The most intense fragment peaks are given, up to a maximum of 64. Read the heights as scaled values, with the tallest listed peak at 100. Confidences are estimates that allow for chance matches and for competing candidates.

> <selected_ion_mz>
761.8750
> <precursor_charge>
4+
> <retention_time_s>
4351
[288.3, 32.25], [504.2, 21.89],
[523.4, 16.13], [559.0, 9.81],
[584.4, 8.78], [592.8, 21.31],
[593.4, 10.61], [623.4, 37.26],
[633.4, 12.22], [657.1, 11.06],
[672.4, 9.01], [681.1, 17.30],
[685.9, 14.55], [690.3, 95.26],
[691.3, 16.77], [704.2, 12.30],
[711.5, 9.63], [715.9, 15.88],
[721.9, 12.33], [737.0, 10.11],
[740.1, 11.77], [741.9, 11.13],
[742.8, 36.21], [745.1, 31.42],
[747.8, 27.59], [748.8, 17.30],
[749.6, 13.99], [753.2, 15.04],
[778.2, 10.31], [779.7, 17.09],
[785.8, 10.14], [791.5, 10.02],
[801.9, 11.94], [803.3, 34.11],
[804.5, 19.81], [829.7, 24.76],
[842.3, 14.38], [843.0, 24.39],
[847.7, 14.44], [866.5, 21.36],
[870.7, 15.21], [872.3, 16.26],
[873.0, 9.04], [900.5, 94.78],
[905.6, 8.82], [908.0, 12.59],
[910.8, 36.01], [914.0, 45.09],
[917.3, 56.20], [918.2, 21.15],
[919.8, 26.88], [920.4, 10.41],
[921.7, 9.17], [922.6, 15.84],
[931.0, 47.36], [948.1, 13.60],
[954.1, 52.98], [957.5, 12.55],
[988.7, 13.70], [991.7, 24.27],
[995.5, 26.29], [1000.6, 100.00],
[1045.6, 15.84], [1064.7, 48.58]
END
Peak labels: 288.3 = y2; 504.2 = y4; 633.4 = y5; 690.3 = y6; 803.3 = y7; 917.3 = y8; 1045.6 = y9; 523.4 = y9(2+); 623.4 = y11(2+); 745.1 = y13(2+); 801.9 = y14(2+); 866.5 = y15(2+); 931.0 = y16(2+); 988.7 = y17(2+); 910.8 = y23(3+); 954.1 = y24(3+); 559.0 = b5; 592.8 = b10(2+); 721.9 = b12(2+); 843.0 = b14(2+); 900.5 = b15(2+); 1000.6 = b17(2+); 1064.7 = b18(2+); 672.4 = b6 or y6-18; 691.3 = y6+i; 804.5 = y7+i; 918.2 = y8+i
Candidate: ANEDELKRLDEELEDAEKNLGESEIR
Certainty: near certain
Lower-ranked matches: n/a
Monoisotopic mass: 3043.4582 Da
Error: +4.2 ppm
Intensity explained: 61%
From protein: 26S proteasome non-ATPase regulatory subunit 6 (PSMD6, Q15008)
Taxon: Homo sapiens

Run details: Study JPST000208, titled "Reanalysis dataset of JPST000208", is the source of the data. The biological source of the sample is Homo sapiens. The sample: material: cultured cells; health: colorectal cancer; mixed cell lines: SW480 (non-metastatic) and SW620 (metastatic). Protein digestion was performed with trypsin. The peptides were measured on LTQ Orbitrap Velos. Fragment tolerance: 0.5 m/z.